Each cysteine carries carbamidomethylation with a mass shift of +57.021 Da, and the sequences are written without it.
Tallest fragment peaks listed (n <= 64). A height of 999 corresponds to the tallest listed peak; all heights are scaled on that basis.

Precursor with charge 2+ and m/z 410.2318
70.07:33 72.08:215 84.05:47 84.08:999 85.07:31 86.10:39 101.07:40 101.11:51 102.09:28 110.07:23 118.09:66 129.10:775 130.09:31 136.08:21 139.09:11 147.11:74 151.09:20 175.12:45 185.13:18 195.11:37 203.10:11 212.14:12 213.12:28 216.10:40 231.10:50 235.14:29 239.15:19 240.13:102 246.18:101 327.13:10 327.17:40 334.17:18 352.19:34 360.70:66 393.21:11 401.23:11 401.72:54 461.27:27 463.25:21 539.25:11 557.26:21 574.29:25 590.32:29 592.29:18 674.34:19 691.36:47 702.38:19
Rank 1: KTNTEVK (0.98)
Modifications: none
Formula: C34H62N10O13
Theoretical neutral mass: 818.4498 Da
Precursor mass error: -0.9 ppm
Intensity explained: 74%
Order taken from the database: N3-E5
Peak annotations:
y1: 147.11
y2: 246.18
y5: 590.32
y6: 691.36
b5: 574.29
y1-H2O: 129.10
y1-NH3: 130.09
y6-NH3: 674.34
b2-H2O: 212.14
b2-NH3: 213.12
b3-NH3: 327.17
b5-NH3: 557.26
a1: 101.11
parent-H2O++: 401.23
parent-NH3++: 401.72
Imm-V: 72.08
Imm-E-H2O: 84.05
Imm-K-NH3: 84.08

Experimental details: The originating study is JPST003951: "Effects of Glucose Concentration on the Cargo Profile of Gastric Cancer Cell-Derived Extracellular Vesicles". Source organism: Mus musculus. Digestion protease: trypsin. Measurements were performed with Q Exactive as the instrument.